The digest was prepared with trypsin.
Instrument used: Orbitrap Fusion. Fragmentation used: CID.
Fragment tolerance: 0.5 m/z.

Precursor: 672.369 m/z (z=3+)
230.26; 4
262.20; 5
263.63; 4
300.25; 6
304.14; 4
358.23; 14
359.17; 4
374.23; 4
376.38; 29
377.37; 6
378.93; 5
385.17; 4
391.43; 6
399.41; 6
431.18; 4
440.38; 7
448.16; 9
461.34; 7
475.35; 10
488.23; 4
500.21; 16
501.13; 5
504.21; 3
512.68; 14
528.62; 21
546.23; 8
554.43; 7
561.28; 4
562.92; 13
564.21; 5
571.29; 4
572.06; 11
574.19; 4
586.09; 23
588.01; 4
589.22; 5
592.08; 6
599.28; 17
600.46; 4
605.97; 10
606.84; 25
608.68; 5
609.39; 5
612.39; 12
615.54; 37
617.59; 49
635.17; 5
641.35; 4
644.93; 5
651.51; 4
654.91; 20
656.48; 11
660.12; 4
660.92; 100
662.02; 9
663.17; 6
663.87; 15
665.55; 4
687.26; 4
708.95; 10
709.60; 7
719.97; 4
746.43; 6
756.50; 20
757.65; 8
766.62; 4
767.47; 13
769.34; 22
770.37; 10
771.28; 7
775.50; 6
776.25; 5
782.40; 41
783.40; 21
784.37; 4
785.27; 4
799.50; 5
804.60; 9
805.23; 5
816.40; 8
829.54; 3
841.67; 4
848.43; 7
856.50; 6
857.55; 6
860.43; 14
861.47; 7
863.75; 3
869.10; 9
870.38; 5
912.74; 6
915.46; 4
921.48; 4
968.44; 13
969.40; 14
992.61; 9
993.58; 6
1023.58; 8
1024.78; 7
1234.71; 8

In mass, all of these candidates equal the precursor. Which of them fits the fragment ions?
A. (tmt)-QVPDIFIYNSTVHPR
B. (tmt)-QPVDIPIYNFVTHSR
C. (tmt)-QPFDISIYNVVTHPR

Answer: B
In terms of matched b and y ions, the counts are 7 for A, 17 for B and 4 for C.

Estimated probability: 99%
Labelled peaks: 262.20 [y2] | 500.21 [y4] | 599.28 [y5] | 746.43 [y6] | 860.43 [y7] | 1023.58 [y8] | 512.68 [y8^2] | 617.59 [y10^2] | 829.54 [y14^2] | 358.23 [b1] | 554.43 [b3] | 782.40 [b5] | 992.61 [b7] | 708.95 [b10^2] | 359.17 [b1+i] | 501.13 [y4+i] | 600.46 [y5+i] | 783.40 [b5+i] | 993.58 [b7+i] | 1024.78 [y8+i]